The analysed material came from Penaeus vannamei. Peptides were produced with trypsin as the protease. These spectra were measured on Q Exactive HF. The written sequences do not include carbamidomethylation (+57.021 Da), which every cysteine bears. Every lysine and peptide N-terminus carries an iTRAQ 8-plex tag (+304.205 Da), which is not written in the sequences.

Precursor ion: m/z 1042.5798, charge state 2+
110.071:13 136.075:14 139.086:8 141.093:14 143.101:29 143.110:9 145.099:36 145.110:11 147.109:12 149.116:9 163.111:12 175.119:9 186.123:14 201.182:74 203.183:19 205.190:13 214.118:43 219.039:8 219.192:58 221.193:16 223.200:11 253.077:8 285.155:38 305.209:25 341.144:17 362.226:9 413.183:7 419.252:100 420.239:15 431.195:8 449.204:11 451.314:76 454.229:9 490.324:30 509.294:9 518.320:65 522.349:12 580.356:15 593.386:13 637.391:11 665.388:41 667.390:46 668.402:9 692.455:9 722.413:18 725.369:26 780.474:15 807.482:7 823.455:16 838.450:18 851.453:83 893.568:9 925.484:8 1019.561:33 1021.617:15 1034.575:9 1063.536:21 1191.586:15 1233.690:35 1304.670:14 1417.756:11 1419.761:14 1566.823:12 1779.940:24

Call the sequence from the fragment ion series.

The precursor is at m/z 1042.5798, its charge is 2+, and its neutral mass is 2083.145 Da.

y ions: C-terminus first, starting mass water plus a proton (19.018):
y1 451.314: +432.296 = K(+304.21)
y2 580.356: +129.042 = E
y3 667.390: +87.034 = S
y4 780.474: +113.084 = L/I
y5 893.568: +113.094 = L/I
y6 1021.617: +128.049 = Q
y8 1233.690: +212.073 = a gap that could be D + P
y(n) 1419.761: +186.071 = a gap that could be W, or A + D, or E + G
y(n) 1566.823: +147.062 = F
Last y ion to whole peptide (MH+): 517.33 = a gap that could be G + R, or N + V, after taking off the terminal +304.21

b series read N-terminus first; origin at a proton (1.007):
b1 419.252: +418.245 = N with the terminal +304.21
b2 518.320: +99.068 = V
b3 665.388: +147.068 = F
b4 722.413: +57.025 = G
b5 851.453: +129.040 = E
b7 1063.536: +212.083 = a gap that could be D + P
b8 1191.586: +128.050 = Q
b9 1304.670: +113.084 = L/I
b10 1417.756: +113.086 = L/I
What remains between the final b ion and the whole peptide (MH+, less water)? 648.39 = a gap, not read here

Reading, N- to C-terminus: NVFGE{212.083}QLLSEK (unresolved stretches are given as masses). L = Leu or Ile.

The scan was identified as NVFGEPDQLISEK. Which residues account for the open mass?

212.083 Da is PD, whose residues add up to 212.080.
The peptide's calculated mass is 2083.141 Da.

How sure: secure
Matched peaks:
  305.209 whole tag
  341.144 internal PDQ
  419.252 b1
  451.314 y1
  454.229 internal PDQL
  490.324 a2
  518.320 b2
  580.356 y2
  637.391 a3
  665.388 b3
  667.390 y3
  722.413 b4
  780.474 y4
  823.455 a5
  851.453 b5
  893.568 y5
  1021.617 y6
  1063.536 b7
  1191.586 b8
  1233.690 y8
  1304.670 b9
  1417.756 b10
  1419.761 y10
  1566.823 y11